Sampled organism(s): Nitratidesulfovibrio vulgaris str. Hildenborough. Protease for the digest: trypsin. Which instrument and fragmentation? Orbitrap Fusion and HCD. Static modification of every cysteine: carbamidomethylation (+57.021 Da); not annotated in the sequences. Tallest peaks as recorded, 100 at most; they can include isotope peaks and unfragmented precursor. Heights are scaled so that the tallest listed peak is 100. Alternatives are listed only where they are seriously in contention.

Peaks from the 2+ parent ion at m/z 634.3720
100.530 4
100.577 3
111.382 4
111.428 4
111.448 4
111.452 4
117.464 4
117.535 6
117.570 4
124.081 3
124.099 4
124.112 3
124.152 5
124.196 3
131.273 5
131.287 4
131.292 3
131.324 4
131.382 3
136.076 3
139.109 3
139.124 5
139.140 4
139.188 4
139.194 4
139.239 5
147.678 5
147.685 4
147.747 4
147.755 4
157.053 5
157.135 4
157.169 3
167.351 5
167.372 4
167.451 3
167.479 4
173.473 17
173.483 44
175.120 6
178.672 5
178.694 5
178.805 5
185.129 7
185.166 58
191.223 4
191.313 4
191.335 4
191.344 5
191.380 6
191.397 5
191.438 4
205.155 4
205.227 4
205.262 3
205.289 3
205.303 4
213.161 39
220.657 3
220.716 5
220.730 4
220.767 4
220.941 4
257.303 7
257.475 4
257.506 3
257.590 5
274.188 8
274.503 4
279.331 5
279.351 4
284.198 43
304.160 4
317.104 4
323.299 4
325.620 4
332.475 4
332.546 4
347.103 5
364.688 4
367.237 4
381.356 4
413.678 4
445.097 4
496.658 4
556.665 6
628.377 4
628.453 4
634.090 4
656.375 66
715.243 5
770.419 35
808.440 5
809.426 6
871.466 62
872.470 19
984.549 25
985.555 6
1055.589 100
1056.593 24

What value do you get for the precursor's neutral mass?
1266.729 Da [(m/z − 1.00728) × 2].

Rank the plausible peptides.
- VIALTNPGVEVR (very high, 99%)

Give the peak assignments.
int. IA-CO at 157.135, y1 at 175.120, int. IA at 185.129, a2 at 185.166, b2 at 213.161, y2 at 274.188, b3 at 284.198, y6 at 656.375, y7 at 770.419, y8 at 871.466, y8 isotope at 872.470, y9 at 984.549, y9 isotope at 985.555, y10 at 1055.589, y10 isotope at 1056.593

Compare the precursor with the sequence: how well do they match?
m/z (calc) = 634.3721; error = -0.1 ppm.